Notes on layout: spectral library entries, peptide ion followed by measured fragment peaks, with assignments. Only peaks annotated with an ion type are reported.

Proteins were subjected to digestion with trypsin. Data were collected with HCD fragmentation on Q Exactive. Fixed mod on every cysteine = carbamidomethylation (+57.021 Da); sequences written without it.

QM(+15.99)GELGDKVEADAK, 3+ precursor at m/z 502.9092
129.103 [77] y1-H2O
130.086 [13] y1-NH3
147.113 [31] y1
187.072 [16] int(GE)
200.139 [13] y2-H2O
201.124 [10] y2-NH3
218.150 [100] y2
229.118 [7] int(VE)
259.075 [32] b2-NH3
316.095 [15] b3-NH3
404.215 [14] y4
445.139 [17] b4-NH3
466.738 [28] y9++
496.906 [29] parent-H2O+++
523.282 [34] y10++
533.257 [27] y5
587.802 [8] y11++
607.307 [6] y12-H2O++
616.312 [61] y12++
632.327 [24] y6
689.831 [7] y13++
729.281 [11] b7-H2O
932.468 [7] y9
P(correct): 99%

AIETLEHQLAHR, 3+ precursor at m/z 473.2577
102.056 [6] imm. E
110.072 [8] imm. H
157.134 [100] a2
158.093 [3] y1-NH3
175.119 [17] y1
185.129 [26] b2
187.145 [5] int(TL-CO)
197.128 [5] int(TL-H2O)
213.087 [4] int(ET-H2O)
215.139 [8] int(TL)
231.098 [4] int(ET)
243.134 [5] int(IE)
312.180 [7] y2
381.211 [15] y6++
383.220 [10] y3
436.728 [5] y7-H2O++
445.733 [8] y7++
496.300 [11] y4
502.276 [12] y8++
544.288 [3] y9-NH3++
552.800 [26] y9++
608.316 [41] y10-H2O++
617.320 [62] y10++
624.357 [15] y5
673.867 [4] y11++
761.426 [14] y6
890.462 [9] y7
P(correct): 99%

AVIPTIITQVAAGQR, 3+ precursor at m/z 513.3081
143.118 [48] a2
171.113 [80] b2
175.119 [17] y1
181.097 [16] int(PT-H2O)
187.144 [11] int(TI-CO)
199.108 [20] int(PT)
199.180 [7] int(II-CO)
215.139 [24] int(TI)
227.176 [5] int(II)
230.114 [10] int(TQ)
284.197 [24] b3
294.182 [23] int(IPT-H2O)
312.192 [27] int(IPT)
360.199 [37] y3
381.251 [6] b4
425.276 [21] int(IPTI)
431.236 [60] y4
502.274 [100] y5
526.326 [5] int(PTIIT)
577.372 [6] b6-H2O
595.383 [10] b6
601.342 [50] y6
627.862 [22] y12++
654.383 [12] int(PTIITQ)
712.380 [5] y7-NH3
729.399 [22] y7
830.448 [43] y8
943.532 [24] y9
1056.612 [11] y10
1157.667 [6] y11
P(correct): 99%

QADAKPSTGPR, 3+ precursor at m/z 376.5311
84.045 [39] imm. Q-NH3
84.081 [54] imm. K-NH3
88.040 [8] imm. D
101.072 [18] a1
175.119 [33] y1
182.093 [10] b2-H2O
183.076 [32] b2-NH3
207.113 [14] y4-NH3++
272.172 [13] y2
297.119 [41] b3-H2O
297.156 [13] b6-H2O++
298.103 [9] b3-NH3
307.667 [41] y6++
329.193 [25] y3
368.154 [20] b4-H2O
370.528 [42] parent-H2O+++
371.714 [14] y7++
407.233 [12] y8++
430.241 [23] y4
464.748 [22] y9++
496.254 [14] b5-H2O
499.263 [7] y5-H2O
500.266 [10] y10++
517.274 [31] y5
596.313 [8] y6-H2O
614.326 [100] y6
P(correct): 99%